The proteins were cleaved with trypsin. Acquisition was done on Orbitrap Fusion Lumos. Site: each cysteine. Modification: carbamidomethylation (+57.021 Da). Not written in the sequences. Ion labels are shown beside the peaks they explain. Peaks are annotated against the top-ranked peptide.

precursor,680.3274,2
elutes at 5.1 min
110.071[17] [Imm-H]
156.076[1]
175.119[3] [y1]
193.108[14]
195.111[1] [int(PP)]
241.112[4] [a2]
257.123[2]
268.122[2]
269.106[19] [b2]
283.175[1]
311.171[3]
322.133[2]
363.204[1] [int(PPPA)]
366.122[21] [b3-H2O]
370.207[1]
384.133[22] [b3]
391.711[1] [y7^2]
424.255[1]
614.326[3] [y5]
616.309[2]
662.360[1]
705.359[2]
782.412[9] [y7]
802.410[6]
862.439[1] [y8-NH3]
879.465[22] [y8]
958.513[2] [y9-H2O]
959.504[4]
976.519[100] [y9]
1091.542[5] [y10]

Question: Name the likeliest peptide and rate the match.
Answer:
#1 HMDPPPAPVQDR, confident, 99%

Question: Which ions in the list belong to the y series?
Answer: y1, y5, y7, y8, y9 and y10.

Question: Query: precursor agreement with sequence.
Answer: Calc. m/z 680.3273, error +0.1 ppm.